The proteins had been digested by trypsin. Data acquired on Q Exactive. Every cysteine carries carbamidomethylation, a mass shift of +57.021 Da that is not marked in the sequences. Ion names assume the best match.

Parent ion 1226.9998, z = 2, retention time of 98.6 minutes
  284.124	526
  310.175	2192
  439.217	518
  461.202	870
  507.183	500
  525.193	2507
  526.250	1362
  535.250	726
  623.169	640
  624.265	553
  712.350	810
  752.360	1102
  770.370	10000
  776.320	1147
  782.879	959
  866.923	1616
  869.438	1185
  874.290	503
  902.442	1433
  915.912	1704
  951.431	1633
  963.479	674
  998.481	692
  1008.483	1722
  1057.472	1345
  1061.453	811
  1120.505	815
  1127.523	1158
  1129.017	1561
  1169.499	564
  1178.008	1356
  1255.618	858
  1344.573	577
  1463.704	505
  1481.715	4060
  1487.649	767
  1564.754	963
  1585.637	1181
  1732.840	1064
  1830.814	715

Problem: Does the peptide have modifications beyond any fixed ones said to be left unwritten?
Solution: Yes. Present: phosphorylation on S3 and phosphorylation on T9.

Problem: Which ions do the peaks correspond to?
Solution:
310.175 y2 +YK
439.217 y3 +E
526.250 y4 +S
770.370 y6 +PF
869.438 y7 +V
998.481 y8 +E
1127.523 y9 +E
1255.618 y10 +K
1481.715 y12 +PE
1830.814 y15 +PAT(+79.97)
915.912 y15^2+
951.431 y16^2+ +A
1057.472 y18^2+ +PD
623.169 b6
752.360 y6-H2O
1463.704 y12-H2O
1564.754 y13-H3PO4
782.879 y13-H3PO4^2+
1732.840 y15-H3PO4
866.923 y15-H3PO4^2+
902.442 y16-H3PO4^2+
1008.483 y18-H3PO4^2+
525.193 b6-H3PO4
874.290 b9-H3PO4
1585.637 b15-H3PO4
1178.008 precursor-H3PO4^2+
284.124 int PDA
461.202 int PFSE
624.265 int PFSEY
712.350 int PEKEEV

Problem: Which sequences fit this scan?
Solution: DGS(+79.97)PDAPAT(+79.97)PEKEEVPFSEYK (prob. 0.99)

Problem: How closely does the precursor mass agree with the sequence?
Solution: The calculated m/z comes out at 1226.9953, for an error of +3.7 ppm.

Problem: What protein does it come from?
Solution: Microtubule-associated protein 2 (Map2, P15146, Rattus norvegicus), residues 1351 to 1371.